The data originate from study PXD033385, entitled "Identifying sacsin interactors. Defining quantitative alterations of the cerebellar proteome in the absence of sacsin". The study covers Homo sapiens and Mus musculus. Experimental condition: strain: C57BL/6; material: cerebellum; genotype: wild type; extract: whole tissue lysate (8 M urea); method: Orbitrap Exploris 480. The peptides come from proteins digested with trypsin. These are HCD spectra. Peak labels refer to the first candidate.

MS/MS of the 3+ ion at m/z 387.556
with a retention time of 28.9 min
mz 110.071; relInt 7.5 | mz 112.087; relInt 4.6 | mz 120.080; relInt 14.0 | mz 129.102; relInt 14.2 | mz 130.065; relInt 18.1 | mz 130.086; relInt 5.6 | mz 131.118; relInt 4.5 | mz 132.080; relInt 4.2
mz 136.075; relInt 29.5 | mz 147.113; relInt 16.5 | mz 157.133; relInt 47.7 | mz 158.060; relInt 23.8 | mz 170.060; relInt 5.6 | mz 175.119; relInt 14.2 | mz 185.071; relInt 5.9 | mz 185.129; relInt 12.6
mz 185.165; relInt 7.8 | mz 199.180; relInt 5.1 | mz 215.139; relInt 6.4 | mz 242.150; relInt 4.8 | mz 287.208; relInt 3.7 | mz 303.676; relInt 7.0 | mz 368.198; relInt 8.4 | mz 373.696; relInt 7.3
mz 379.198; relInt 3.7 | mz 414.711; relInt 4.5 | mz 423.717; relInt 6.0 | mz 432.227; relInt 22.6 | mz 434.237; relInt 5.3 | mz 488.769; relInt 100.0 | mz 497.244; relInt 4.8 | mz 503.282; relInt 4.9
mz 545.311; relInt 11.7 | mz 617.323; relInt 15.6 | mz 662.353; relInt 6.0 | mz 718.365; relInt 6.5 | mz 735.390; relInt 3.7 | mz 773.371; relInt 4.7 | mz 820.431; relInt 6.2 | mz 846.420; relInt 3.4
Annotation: 112.087 imm. R-NH3, 120.080 imm. F, 157.133 a2, 175.119 y1, 185.129 b2, 242.150 LQ internal, 303.676 y4++, 368.198 y5++, 423.717 y6-NH3++, 432.227 y6++, 488.769 y7++, 545.311 y8++, 718.365 y5-NH3, 735.390 y5, 846.420 y6-NH3
Sequences that fit:
- ALLQEQFRR (confidence 0.99)
Modifications: none; Elemental formula: C51H85N17O14; Matched intensity: 55%; Bonds covered: 6 of 8; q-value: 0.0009; Observed mass: 1159.646 Da; Order taken from the database: Q6-R8